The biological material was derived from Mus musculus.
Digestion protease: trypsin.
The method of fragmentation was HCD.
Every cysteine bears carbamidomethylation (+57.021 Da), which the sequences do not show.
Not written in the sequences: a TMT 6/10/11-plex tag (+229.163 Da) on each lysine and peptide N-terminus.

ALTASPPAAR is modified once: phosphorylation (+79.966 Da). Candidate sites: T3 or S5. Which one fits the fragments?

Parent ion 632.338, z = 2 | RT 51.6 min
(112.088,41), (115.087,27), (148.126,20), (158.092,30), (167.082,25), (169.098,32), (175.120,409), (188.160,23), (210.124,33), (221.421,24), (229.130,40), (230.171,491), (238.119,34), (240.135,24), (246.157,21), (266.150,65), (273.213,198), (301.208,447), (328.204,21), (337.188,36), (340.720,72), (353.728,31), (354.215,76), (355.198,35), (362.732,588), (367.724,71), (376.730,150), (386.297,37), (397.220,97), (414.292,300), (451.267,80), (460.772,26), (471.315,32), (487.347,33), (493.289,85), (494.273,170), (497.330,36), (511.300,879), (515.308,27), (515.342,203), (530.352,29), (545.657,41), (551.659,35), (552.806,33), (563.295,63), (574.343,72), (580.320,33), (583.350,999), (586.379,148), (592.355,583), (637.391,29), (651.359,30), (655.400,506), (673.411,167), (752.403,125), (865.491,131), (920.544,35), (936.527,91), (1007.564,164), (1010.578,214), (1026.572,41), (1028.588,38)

On the basis of b3 at 515.342 and b4 at 586.379, the site that fits is S5, not T3. The residue carrying it is S5: ALTAS(+79.97)PPAAR.

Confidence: 99%
Assigned peaks:
ion	m/z
y1	175.120
y2	246.157
y5	511.300
b1	301.208
b2	414.292
b3	515.342
b4	586.379
y1-NH3	158.092
y2-NH3	229.130
y4-NH3	397.220
y5-NH3	494.273
y6-H3PO4	580.320
y7-H3PO4	651.359
y8-H3PO4	752.403
y9-H3PO4	865.491
b3-H2O	497.330
b5-H3PO4	655.400
b8-H3PO4	920.544
a1	273.213
a2	386.297
a3	487.347
precursor-H3PO4++	583.350
internal PA	169.098
internal PAA	240.135
internal PPA	266.150
internal PPAA	337.188
R-NH3 immonium	112.088
cleaved tag	230.171